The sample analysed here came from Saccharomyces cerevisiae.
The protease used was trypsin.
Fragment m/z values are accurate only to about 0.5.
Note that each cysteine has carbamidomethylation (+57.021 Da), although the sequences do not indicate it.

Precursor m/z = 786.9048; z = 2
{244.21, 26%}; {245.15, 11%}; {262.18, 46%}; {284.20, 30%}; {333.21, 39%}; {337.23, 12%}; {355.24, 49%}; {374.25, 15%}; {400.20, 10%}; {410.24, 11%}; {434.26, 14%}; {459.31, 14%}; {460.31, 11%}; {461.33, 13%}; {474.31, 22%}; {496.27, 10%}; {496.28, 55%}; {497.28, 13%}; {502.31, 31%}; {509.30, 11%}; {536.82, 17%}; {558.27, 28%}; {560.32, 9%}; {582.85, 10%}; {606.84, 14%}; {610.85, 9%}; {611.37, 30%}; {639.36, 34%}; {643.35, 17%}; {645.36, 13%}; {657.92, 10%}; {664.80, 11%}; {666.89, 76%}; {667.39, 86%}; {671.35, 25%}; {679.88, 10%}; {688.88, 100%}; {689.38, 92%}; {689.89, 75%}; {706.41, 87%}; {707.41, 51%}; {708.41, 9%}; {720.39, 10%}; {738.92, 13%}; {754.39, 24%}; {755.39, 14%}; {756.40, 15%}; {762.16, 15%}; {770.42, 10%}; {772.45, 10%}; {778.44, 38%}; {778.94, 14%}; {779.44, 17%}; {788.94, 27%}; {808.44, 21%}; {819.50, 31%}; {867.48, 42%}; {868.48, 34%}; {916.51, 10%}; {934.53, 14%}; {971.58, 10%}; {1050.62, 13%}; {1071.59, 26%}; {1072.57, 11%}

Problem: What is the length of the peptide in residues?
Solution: It contains 14 residues.

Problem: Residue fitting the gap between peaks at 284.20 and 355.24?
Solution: Gap of 71.04 observed, consistent with residue mass 71.04 for alanine (A).

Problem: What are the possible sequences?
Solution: PVSAFHDIPLYADK
Confidence: 99%

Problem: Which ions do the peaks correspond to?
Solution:
244.21,y2-H2O
262.18,y2
284.20,b3
333.21,y3
337.23,b4-H2O
355.24,b4
410.24,y7 2+
474.31,a5
496.28,y4
497.28,y4 M+1
502.31,b5
611.37,a6
639.36,b6
645.36,y11 2+
688.88,y12 2+
706.41,y6
707.41,y6 M+1
754.39,b7
755.39,b7 M+1
819.50,y7
867.48,b8
916.51,y8-H2O
934.53,y8
1071.59,y9
1072.57,y9 M+1

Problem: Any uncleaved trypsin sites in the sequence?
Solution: No missed sites.

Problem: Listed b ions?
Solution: b3, b4, b5, b6, b7 and b8.

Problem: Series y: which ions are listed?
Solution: y2, y3, y4, y6, y7, y8, y9, y11 and y12.

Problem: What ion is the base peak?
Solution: Ion y12 2+ is the peak at m/z 688.88: the last 12 residues (SAFHDIPLYADK), charge 2+.